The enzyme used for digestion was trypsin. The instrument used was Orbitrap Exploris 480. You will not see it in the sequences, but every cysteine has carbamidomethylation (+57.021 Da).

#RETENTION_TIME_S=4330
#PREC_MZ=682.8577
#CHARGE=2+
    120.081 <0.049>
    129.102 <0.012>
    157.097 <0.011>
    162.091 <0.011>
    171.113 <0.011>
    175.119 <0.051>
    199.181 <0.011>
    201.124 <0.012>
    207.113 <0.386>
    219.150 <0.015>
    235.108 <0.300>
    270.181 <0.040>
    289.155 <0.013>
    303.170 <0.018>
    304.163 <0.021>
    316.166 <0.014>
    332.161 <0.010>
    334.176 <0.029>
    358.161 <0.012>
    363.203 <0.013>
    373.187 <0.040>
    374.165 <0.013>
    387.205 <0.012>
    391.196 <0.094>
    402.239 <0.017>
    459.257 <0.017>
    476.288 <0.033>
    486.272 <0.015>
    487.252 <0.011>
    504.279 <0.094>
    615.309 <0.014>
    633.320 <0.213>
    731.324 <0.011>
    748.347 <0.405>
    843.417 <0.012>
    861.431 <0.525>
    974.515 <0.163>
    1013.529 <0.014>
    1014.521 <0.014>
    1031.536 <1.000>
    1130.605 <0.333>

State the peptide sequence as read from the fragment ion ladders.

The uncharged mass of the precursor at m/z 682.8577 (2+) is 1363.701 Da.

y ladder from the C-terminus, baseline water + proton = 19.018:
y1 175.119: +156.101 = R
y2 304.163: +129.044 = E
y 633.320: +329.157 = a gap (residues unknown)
y 748.347: +115.027 = D
y 1031.536: +283.189 = a gap (residues unknown)
y 1130.605: +99.069 = V
How far from the last y ion to MH+? 234.10 = a gap that fits A + Y, or F + S, or H + P (order open)

Stepping through the b ions from the N-terminus, beginning from a proton (1.007):
b2 235.108: +234.101 = a gap that fits A + Y, or F + S, or H + P (order open)
b3 334.176: +99.068 = V
b4 391.196: +57.020 = G
b5 504.279: +113.083 = L/I
b 861.431: +357.152 = a gap (residues unknown)
b 974.515: +113.084 = L/I
Remaining mass between the last b ion and MH+ - H2O: 372.18 = a gap (residues unknown)

Given the precursor mass, the b ion at 504.279 and the y ion at 748.347 break bonds that are 113.09 apart: L/I
Given the precursor mass, the b ion at 861.431 and the y ion at 633.320 break bonds that are 129.04 apart: E
Given the precursor mass, the b ion at 974.515 and the y ion at 304.163 break bonds that are 87.04 apart: S

These steps get as far as [gap 234.101]VGLLDELSER, leaving the gaps open. Any L could be I.

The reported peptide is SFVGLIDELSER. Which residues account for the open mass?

234.101: SF, 234.100 by calculation
The whole peptide comes to 1363.698 Da, against 1363.701 measured.

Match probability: 99%
Matched peaks: 120.081 [imm. F] | 129.102 [internal-VG-28] | 157.097 [internal-VG] | 171.113 [internal-GL] | 175.119 [y1] | 201.124 [internal-LS] | 207.113 [a2] | 235.108 [b2] | 270.181 [internal-VGL] | 304.163 [y2] | 316.166 [b3-18] | 334.176 [b3] | 358.161 [internal-IDE] | 363.203 [a4] | 373.187 [b4-18] | 374.165 [y3-17] | 391.196 [b4] | 476.288 [a5] | 486.272 [b5-18] | 487.252 [y4-17] | 504.279 [b5] | 615.309 [y5-18] | 633.320 [y5] | 731.324 [y6-17] | 748.347 [y6] | 843.417 [b8-18] | 861.431 [b8] | 974.515 [b9] | 1013.529 [y9-18] | 1031.536 [y9] | 1130.605 [y10]